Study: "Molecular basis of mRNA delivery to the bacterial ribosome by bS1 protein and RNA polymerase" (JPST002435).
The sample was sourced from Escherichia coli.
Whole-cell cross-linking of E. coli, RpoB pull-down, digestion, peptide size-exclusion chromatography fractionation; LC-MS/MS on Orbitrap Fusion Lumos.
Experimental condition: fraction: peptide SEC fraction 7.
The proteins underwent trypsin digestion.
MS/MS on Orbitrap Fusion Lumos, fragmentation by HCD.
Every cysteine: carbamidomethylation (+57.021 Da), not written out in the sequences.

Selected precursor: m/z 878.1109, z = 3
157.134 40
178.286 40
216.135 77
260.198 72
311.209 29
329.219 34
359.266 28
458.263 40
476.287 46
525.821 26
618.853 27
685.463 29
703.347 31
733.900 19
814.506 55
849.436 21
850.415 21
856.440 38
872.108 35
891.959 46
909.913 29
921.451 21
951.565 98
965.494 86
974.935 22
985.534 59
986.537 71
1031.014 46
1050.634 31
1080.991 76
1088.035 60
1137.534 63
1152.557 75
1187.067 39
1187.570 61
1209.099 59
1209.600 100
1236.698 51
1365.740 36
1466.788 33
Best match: SKLENMFANMTEGEVHEVNIVLK
Reliability: 99%
Mods: none | Chemical formula: C114H186N30O37S2 | Share of listed intensity explained: 86% | Backbone bonds with an ion: 17 of 22 | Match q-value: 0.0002 | Protein: Translation initiation factor IF-2 (infB, P0A706) | Position in protein: 672-694 | Organism: Escherichia coli | Precursor neutral mass: 2631.311 Da | Order not shown by the fragments: S1-K2, N9-M10, G13-E14, V18-N19, L22-K23
Peak assignments:
  216.135 b2
  260.198 y2
  311.209 b3-H2O
  329.219 b3
  359.266 y3
  458.263 b4
  476.287 y8 2+
  525.821 y9 2+
  618.853 y11 2+
  685.463 y6
  703.347 b6
  733.900 y13 2+
  814.506 y7
  850.415 b7
  856.440 y15 2+
  872.108 prec-H2O 3+
  891.959 y16 2+
  909.913 b16 2+
  921.451 b8
  951.565 y8
  965.494 y17 2+
  1031.014 y18 2+
  1050.634 y9
  1080.991 b19 2+
  1088.035 y19 2+
  1137.534 b20 2+
  1152.557 y20 2+
  1187.067 b21 2+
  1187.570 b21 2+ iso1
  1209.099 y21 2+
  1209.600 y21 2+ iso1
  1236.698 y11
  1365.740 y12
  1466.788 y13